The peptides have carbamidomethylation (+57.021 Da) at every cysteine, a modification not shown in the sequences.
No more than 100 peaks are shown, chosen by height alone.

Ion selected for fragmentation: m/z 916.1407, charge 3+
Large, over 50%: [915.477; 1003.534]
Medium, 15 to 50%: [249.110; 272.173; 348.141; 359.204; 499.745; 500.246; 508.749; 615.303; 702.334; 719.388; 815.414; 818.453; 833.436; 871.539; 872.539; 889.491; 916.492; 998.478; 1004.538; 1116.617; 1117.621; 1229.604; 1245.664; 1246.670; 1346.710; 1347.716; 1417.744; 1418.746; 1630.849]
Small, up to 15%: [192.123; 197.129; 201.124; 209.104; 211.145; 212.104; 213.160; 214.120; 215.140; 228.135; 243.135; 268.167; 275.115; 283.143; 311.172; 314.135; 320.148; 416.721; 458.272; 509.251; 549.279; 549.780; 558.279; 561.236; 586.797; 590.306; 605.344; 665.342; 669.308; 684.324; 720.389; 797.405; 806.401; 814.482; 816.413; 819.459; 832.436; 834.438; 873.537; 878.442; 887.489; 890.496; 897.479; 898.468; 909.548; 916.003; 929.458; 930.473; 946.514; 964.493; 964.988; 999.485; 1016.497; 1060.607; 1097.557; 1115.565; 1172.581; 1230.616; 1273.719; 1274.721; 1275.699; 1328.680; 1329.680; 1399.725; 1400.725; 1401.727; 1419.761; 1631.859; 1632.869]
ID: unassigned
Observed mass: 2745.400 Da

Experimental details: In terms of species, the sample is from Chlamydomonas reinhardtii. Digest: trypsin. The peptides were measured on Orbitrap Exploris 480.